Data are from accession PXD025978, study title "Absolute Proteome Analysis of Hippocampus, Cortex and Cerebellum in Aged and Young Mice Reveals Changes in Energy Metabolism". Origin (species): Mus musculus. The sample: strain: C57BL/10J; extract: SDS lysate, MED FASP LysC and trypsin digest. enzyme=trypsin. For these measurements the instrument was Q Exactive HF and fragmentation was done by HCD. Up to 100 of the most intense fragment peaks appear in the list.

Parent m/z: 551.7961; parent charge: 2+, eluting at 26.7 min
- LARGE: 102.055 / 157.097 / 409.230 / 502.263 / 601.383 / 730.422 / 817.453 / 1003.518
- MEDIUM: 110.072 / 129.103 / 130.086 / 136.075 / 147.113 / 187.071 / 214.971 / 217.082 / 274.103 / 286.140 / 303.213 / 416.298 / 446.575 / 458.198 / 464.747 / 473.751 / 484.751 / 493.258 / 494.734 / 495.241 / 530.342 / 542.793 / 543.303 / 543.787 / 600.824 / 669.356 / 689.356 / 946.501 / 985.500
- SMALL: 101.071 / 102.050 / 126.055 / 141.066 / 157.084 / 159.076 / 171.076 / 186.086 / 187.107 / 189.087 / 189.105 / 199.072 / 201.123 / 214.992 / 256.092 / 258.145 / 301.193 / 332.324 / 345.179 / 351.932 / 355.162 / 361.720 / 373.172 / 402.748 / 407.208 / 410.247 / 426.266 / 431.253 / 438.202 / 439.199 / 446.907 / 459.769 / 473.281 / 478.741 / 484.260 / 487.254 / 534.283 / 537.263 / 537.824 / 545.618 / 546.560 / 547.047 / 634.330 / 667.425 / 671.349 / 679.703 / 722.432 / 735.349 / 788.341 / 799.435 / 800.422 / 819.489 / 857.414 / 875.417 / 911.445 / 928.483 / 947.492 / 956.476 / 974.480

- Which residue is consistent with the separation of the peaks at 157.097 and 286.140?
  It works out to 129.043, which fits glutamate (E) (residue mass 129.043).

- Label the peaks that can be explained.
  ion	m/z
y7	817.453
y9(2+)	502.263
y9	1003.518
y5	601.383
b2	157.097
y6	730.422
immonium E	102.055
y7(2+)	409.230
y8-H2O(2+)	464.747
y8	946.501
a2	129.103
prec-H2O(2+)	542.793
y8(2+)	473.751
internal-GE	187.071
y1	147.113
y4	530.342
b3	286.140
y1-NH3	130.086
internal-GES	274.103
y9-H2O(2+)	493.258
y2	303.213
internal-ES	217.082
y9-H2O	985.500
y3	416.298
b9	956.476
b4	373.172
internal-ES-H2O	199.072
internal-ES-CO	189.087
y8-H2O	928.483
internal-GE-CO	159.076
a3	258.145
b4-H2O	355.162
y7-NH3	800.422
y5(2+)	301.193
b9(2+)	478.741
internal-GES-H2O	256.092
y7-H2O	799.435
internal-AN	186.086
a4	345.179

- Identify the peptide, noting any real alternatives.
  VGESEANIRK (0.99)

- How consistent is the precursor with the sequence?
  The computed m/z is 551.7962; the error is therefore -0.2 ppm.